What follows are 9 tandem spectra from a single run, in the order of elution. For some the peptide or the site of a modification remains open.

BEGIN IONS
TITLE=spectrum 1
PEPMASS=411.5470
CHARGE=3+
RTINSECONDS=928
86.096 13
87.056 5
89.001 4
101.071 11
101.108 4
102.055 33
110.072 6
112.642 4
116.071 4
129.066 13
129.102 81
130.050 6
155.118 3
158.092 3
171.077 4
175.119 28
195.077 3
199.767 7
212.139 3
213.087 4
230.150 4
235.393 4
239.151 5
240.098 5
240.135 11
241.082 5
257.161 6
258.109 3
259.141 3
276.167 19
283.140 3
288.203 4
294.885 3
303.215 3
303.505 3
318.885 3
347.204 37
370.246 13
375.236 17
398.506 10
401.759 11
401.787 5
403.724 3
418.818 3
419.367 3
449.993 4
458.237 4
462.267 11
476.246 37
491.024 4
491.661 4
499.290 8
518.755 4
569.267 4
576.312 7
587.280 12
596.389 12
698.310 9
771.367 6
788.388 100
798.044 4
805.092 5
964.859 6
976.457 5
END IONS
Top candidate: TNTKPDNSSLR
Est. probability: 0.95
Assignments: immonium L/I at 86.096; immonium N at 87.056; immonium K at 101.108; y(1)-NH3 at 158.092; y(1) at 175.119; y(2) at 288.203; y(3) at 375.236; y(4) at 462.267; y(5) at 576.312; b(7) at 771.367; y(7) at 788.388
Probably mixed in: KQIEEQEATR, charge 3, m/z 411.21; its peaks: b(2) at 257.161; y(2) at 276.167; y(3) at 347.204; b(3) at 370.246; y(4) at 476.246; b(4) at 499.290

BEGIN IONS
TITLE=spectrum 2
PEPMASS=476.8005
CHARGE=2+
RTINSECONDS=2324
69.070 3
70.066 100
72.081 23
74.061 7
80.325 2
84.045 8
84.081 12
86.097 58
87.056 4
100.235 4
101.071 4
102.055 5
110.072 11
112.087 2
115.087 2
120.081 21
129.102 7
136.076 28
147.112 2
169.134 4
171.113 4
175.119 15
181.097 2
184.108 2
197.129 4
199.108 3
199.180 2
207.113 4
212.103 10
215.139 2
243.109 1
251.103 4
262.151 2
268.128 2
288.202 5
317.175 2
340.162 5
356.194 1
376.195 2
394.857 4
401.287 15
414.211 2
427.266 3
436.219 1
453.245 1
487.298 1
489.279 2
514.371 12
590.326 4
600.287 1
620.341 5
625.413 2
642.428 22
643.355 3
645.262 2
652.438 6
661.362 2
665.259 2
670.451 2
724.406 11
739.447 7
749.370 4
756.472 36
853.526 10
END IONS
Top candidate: VPNQILIR
Est. probability: 0.99
Assignments: immonium P at 70.066; immonium V at 72.081; immonium Q-NH3 at 84.045; immonium L/I at 86.097; immonium N at 87.056; immonium Q at 101.071; immonium R-NH3 at 112.087; a(2) at 169.134; y(1) at 175.119; int. PN-CO at 184.108; b(2) at 197.129; int. PN at 212.103; int. NQ at 243.109; y(2) at 288.202; int. PNQ at 340.162; int. NQI at 356.194; y(3) at 401.287; y(7)^2 at 427.266; int. PNQI at 453.245; y(4) at 514.371; y(5) at 642.428; y(6)-NH3 at 739.447; y(6) at 756.472; y(7) at 853.526

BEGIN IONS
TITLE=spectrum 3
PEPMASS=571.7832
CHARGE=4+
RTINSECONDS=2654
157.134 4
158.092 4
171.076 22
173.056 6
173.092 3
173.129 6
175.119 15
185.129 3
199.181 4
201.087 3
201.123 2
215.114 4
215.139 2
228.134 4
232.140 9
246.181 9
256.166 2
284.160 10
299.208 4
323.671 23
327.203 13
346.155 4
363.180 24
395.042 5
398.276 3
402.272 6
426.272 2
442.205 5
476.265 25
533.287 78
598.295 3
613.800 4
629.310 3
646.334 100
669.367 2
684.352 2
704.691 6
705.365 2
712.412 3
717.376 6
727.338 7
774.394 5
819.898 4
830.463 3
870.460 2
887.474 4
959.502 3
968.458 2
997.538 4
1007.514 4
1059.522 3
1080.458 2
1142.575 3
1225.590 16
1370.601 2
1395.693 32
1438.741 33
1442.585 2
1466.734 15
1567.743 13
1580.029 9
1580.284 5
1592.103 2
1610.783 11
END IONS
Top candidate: DGFRGNPGRPGNDGLPGMRGTR
Est. probability: 0.60
Next best: other (prob. 0.40)
Assignments: y(1)-NH3 at 158.092; b(2) at 173.056; y(1) at 175.119; y(20)^3 at 704.691; y(7) at 774.394; y(8)-NH3 at 870.460; y(8) at 887.474; y(10) at 1059.522; b(12) at 1225.590; y(14)-NH3 at 1466.734

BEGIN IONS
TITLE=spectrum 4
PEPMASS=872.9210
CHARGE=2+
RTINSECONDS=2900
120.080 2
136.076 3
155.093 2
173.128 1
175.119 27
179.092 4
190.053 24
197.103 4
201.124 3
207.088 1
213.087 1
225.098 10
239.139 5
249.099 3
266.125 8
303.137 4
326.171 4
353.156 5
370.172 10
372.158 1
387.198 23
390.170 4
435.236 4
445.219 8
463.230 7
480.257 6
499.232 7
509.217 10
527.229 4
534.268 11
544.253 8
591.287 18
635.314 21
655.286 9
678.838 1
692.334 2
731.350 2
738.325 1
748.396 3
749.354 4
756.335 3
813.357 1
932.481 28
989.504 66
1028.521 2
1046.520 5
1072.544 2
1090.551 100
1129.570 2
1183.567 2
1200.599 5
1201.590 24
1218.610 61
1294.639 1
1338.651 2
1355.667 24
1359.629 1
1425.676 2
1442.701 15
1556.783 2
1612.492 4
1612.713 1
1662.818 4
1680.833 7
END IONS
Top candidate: (ac)-M(ox)ISHQTGPSITFPDR
Est. probability: 0.99
Assignments: immonium F at 120.080; int. IS-CO at 173.128; y(1) at 175.119; b(1) at 190.053; int. SH-CO at 197.103; int. IS at 201.124; int. SH-H2O at 207.088; int. PD at 213.087; int. SH at 225.098; b(2)-CH4SO at 239.139; int. HQ at 266.125; b(2) at 303.137; b(3)-CH4SO at 326.171; int. SHQ at 353.156; y(3)-NH3 at 370.172; b(3)-H2O at 372.158; y(3) at 387.198; b(3) at 390.170; b(4)-CH4SO at 463.230; a(4) at 499.232; b(4)-H2O at 509.217; b(4) at 527.229; y(4) at 534.268; b(5)-CH4SO at 591.287; y(5) at 635.314; b(5) at 655.286; b(6)-CH4SO at 692.334; b(6)-H2O at 738.325; y(6) at 748.396; b(7)-CH4SO at 749.354; b(6) at 756.335; b(7) at 813.357; y(8) at 932.481; y(9) at 989.504; b(10)-CH4SO at 1046.520; y(10)-H2O at 1072.544; y(10) at 1090.551; y(11)-H2O at 1200.599; y(11)-NH3 at 1201.590; y(11) at 1218.610; b(12)-CH4SO at 1294.639; y(12)-NH3 at 1338.651; y(12) at 1355.667; y(13)-NH3 at 1425.676; y(13) at 1442.701

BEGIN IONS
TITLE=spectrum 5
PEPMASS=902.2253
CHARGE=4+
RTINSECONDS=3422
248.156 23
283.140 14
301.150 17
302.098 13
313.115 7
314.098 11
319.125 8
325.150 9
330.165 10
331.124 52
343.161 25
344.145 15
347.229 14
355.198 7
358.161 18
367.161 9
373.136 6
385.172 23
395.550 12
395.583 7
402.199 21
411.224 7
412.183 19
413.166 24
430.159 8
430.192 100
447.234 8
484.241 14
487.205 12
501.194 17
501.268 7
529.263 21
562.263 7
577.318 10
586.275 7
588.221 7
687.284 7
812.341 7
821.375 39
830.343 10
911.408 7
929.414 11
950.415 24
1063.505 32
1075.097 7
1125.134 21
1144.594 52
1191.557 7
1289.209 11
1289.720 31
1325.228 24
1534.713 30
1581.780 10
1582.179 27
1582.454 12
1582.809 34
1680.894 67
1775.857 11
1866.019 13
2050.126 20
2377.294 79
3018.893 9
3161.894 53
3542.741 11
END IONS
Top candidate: VSNEVGEDQASIEVVALGKPSRPVPPMEITEVTK
Est. probability: 0.90
Assignments: y(2) at 248.156; b(3)-H2O at 283.140; b(3) at 301.150; int. GED at 302.098; int. SNE-H2O at 313.115; int. NEV-H2O at 325.150; int. SIE at 330.165; int. SNE at 331.124; int. NEV at 343.161; y(3) at 347.229; int. EDQ at 373.136; a(4) at 402.199; b(4)-H2O at 412.183; b(4)-NH3 at 413.166; int. GEDQ at 430.159; b(4) at 430.192; a(5) at 501.268; b(5) at 529.263; y(5) at 577.318; b(6) at 586.275; b(8)-H2O at 812.341; b(8) at 830.343; y(20)^2 at 1075.097; y(10) at 1144.594; y(24)^2 at 1289.209; y(24)^2 M+1 at 1289.720; y(15) at 1680.894; y(17) at 1866.019; y(19) at 2050.126; y(22) at 2377.294
Probably mixed in: LEDEVEDVLQSQQQLESTADYHK, charge 3, m/z 902.09; its peaks: b(3) at 358.161; y(3) at 447.234; b(4) at 487.205; y(4) at 562.263; y(7) at 821.375; y(8) at 950.415; y(9) at 1063.505; y(10) at 1191.557; y(13) at 1534.713; y(15) at 1775.857

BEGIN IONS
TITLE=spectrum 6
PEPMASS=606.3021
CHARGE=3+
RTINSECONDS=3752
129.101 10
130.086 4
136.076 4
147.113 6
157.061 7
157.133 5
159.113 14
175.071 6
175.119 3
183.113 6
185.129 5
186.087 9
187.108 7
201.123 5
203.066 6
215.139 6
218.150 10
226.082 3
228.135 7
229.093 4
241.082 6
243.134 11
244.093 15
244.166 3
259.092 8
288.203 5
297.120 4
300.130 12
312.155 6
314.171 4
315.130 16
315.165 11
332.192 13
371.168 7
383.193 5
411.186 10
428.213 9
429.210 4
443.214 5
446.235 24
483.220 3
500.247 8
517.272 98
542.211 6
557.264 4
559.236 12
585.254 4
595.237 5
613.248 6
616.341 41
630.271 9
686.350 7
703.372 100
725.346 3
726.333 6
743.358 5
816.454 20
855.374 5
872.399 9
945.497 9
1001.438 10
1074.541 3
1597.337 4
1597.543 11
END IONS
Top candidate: SDLNEALEELSVANNAK
Est. probability: 0.99
Assignments: y(1)-H2O at 129.101; y(1)-NH3 at 130.086; y(1) at 147.113; int. AL-CO at 157.133; int. SV-CO at 159.113; a(2) at 175.071; int. AL at 185.129; int. AN at 186.087; int. SV at 187.108; y(2)-NH3 at 201.123; b(2) at 203.066; int. LE-CO at 215.139; y(2) at 218.150; int. NE-H2O at 226.082; int. LN at 228.135; int. NN at 229.093; int. EE-H2O at 241.082; int. LE at 243.134; int. NE at 244.093; int. EE at 259.092; int. NEA-H2O at 297.120; int. ANN at 300.130; int. EAL at 314.171; int. NEA at 315.130; y(3)-NH3 at 315.165; y(3) at 332.192; int. ANNA at 371.168; int. LNEA at 428.213; y(4)-NH3 at 429.210; int. EALE at 443.214; y(4) at 446.235; y(5)-NH3 at 500.247; y(5) at 517.272; b(5)-NH3 at 542.211; b(5) at 559.236; b(6)-NH3 at 613.248; y(6) at 616.341; b(6) at 630.271; y(7)-NH3 at 686.350; y(7) at 703.372; b(7)-H2O at 725.346; b(7)-NH3 at 726.333; b(7) at 743.358; y(8) at 816.454; b(8)-NH3 at 855.374; b(8) at 872.399; y(9) at 945.497; b(9) at 1001.438; y(10) at 1074.541

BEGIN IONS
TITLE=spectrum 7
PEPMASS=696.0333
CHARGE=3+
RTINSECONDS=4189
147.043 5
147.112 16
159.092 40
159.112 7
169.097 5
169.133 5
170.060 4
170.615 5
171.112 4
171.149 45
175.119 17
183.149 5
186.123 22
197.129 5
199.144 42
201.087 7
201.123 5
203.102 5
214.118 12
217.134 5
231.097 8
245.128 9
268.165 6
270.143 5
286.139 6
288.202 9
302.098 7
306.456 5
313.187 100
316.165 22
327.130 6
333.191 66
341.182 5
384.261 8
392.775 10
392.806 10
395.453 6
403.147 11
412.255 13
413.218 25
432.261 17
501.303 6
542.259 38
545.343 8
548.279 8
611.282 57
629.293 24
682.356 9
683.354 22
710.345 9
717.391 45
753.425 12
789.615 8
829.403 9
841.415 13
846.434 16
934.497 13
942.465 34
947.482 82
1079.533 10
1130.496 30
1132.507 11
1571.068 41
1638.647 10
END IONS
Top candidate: VVNVPPFAESVTEGDIVWK
Est. probability: 0.99
Assignments: y(1) at 147.112; immonium W at 159.092; int. VP-CO at 169.133; a(2) at 171.149; int. VN-CO at 186.123; int. VP at 197.129; b(2) at 199.144; int. AE at 201.087; int. VT at 201.123; int. TE-CO at 203.102; int. VN at 214.118; int. PF-CO at 217.134; int. TE at 231.097; int. PF at 245.128; int. GDI at 286.139; int. EGD at 302.098; b(3) at 313.187; y(2)-NH3 at 316.165; y(2) at 333.191; a(4) at 384.261; int. TEGD at 403.147; b(4) at 412.255; int. PPFA at 413.218; y(3) at 432.261; int. PPFAE at 542.259; y(4) at 545.343; int. PPFAES at 629.293; y(6) at 717.391; b(7) at 753.425; y(7)-NH3 at 829.403; y(7) at 846.434; y(8) at 947.482

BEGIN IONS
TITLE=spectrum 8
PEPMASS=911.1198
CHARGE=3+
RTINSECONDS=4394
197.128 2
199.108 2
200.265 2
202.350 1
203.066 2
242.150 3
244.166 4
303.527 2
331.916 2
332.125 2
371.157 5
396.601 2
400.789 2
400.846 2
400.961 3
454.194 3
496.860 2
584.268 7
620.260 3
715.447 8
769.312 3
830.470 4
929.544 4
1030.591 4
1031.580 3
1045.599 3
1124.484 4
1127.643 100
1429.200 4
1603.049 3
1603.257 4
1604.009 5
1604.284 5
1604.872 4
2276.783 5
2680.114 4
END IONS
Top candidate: DSFPSGNLDSPTGDTIPTVDNISILR
Est. probability: 0.60
Next best: other (prob. 0.40)
Assignments: int. PT at 199.108; b(2) at 203.066; b(3)-H2O at 332.125; int. PTGD at 371.157; int. PSGNLD at 584.268; y(6) at 715.447; y(7) at 830.470; y(8) at 929.544; y(9) at 1030.591; y(10) at 1127.643

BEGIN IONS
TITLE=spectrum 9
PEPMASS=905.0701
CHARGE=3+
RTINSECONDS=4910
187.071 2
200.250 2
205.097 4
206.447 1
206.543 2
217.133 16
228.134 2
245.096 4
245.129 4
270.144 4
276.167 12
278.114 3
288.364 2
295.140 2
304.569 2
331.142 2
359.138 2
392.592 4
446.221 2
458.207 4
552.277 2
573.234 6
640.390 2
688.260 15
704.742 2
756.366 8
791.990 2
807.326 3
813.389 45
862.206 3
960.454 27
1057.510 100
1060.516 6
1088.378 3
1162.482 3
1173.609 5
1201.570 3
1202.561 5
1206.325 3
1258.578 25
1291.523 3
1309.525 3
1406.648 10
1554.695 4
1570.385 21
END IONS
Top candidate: STVGEPM(ox)NVDDFFGGSPFGGFFETR
Est. probability: 0.90
Assignments: int. GE at 187.071; int. FG at 205.097; int. PF-CO at 217.133; int. PM(ox) at 245.096; int. PF at 245.129; b(3)-H2O at 270.144; y(2) at 276.167; int. PM(ox)N at 359.138; int. PM(ox)NV at 458.207; y(4) at 552.277; int. PM(ox)NVD at 573.234; int. PM(ox)NVDD at 688.260; y(6) at 756.366; y(7) at 813.389; y(8) at 960.454; y(9) at 1057.510; y(11) at 1201.570; y(12) at 1258.578; b(12)-NH3 at 1291.523

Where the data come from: Organism: Schistosoma mansoni. The sample: material: esophageal fragment; time: adult, 45 days after mouse infection. The proteins were cleaved with trypsin.